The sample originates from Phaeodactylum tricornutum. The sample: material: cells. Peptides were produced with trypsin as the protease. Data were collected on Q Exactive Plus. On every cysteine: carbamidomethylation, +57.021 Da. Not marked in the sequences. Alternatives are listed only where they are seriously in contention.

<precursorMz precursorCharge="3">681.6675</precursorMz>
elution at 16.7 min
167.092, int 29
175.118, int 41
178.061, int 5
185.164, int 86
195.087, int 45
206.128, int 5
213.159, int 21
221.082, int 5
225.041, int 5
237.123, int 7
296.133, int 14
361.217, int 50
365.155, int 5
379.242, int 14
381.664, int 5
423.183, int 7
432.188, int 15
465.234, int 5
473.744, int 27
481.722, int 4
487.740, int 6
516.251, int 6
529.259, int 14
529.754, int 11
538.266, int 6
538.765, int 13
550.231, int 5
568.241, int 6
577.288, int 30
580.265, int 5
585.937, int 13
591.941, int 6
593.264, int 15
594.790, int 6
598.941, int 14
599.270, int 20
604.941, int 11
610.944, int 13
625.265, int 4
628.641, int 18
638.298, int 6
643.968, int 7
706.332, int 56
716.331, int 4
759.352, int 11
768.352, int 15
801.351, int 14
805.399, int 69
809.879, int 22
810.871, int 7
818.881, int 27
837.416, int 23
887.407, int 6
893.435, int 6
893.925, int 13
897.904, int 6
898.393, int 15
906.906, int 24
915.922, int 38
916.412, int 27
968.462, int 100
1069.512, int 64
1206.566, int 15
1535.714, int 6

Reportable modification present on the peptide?
No, there is none to report.

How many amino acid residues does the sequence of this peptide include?
Peptide length = 18 residues.

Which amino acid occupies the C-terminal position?
That is arginine (R).

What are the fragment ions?
175.118 [y1]; 361.217 [y3]; 577.288 [y5]; 706.332 [y6]; 805.399 [y7]; 968.462 [y8]; 1069.512 [y9]; 1206.566 [y10]; 1535.714 [y13]; 768.352 [y13^2]; 818.881 [y14^2]; 887.407 [y15^2]; 591.941 [y15^3]; 915.922 [y16^2]; 610.944 [y16^3]; 643.968 [y17^3]; 213.159 [b2]; 837.416 [b8]; 487.740 [b9^2]; 538.266 [b10^2]; 716.331 [y12-NH3^2]; 759.352 [y13-H2O^2]; 809.879 [y14-H2O^2]; 906.906 [y16-H2O^2]; 529.259 [b10-H2O^2]; 529.754 [b10-NH3^2]; 185.164 [a2]; 167.092 [int GH-CO]; 195.087 [int GH]; 296.133 [int GHT]

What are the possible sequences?
LVGHTSQNHTYVETDSVR
Probability: 99%
Close rivals: none in contention